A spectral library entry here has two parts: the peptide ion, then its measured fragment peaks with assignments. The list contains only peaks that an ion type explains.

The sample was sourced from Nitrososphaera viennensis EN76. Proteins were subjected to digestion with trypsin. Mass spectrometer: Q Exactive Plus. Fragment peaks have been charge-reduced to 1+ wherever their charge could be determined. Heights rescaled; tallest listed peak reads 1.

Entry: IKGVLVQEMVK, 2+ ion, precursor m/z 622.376
86.097(0.122) (Imm-L/I)
101.107(0.011) (Imm-K)
104.053(0.011) (Imm-M)
129.102(1.000) (y1-H2O)
130.086(0.015) (y1-NH3)
147.113(0.066) (y1)
242.185(0.087) (b2)
270.182(0.018) (int. GVL)
377.222(0.016) (y3)
398.274(0.017) (b4)
506.260(0.011) (y4)
634.321(0.015) (y5)
733.388(0.028) (y6)
846.473(0.083) (y7)
1002.565(0.259) (y9)
1130.659(0.099) (y10)
Match confidence: firm, 99%